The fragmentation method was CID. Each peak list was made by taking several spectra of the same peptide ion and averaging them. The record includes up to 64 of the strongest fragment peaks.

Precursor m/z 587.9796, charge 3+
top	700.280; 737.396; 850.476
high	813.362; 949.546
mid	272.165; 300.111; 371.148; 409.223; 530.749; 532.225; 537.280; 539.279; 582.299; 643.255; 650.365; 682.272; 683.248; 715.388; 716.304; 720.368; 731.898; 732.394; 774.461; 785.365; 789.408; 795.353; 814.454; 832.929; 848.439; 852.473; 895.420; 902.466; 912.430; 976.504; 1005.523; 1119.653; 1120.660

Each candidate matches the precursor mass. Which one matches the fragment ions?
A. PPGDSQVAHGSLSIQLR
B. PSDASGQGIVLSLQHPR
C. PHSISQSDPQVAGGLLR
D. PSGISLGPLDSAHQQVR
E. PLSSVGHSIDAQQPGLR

The answer is B. For the b and y ions, the match counts are 1 for A, 17 for B, 1 for C, 2 for D and 1 for E.

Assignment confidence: high
Labelled peaks:
| m/z | ion |
|---|---|
| 272.165 | y2 |
| 300.111 | b3 |
| 371.148 | b4 |
| 409.223 | y3 |
| 537.280 | y4 |
| 582.299 | precursor-17(3+) |
| 643.255 | b7 |
| 650.365 | y5 |
| 682.272 | b8-18 |
| 683.248 | b8-17 |
| 700.280 | b8 |
| 720.368 | y6-17 |
| 731.898 | y14(2+) |
| 732.394 | y14(2+) iso1 |
| 737.396 | y6 |
| 785.365 | a9 |
| 789.408 | y15(2+) |
| 795.353 | b9-18 |
| 813.362 | b9 |
| 832.929 | y16(2+) |
| 850.476 | y7 |
| 912.430 | b10 |
| 949.546 | y8 |
| 1119.653 | y10 |
| 1120.660 | y10 iso1 |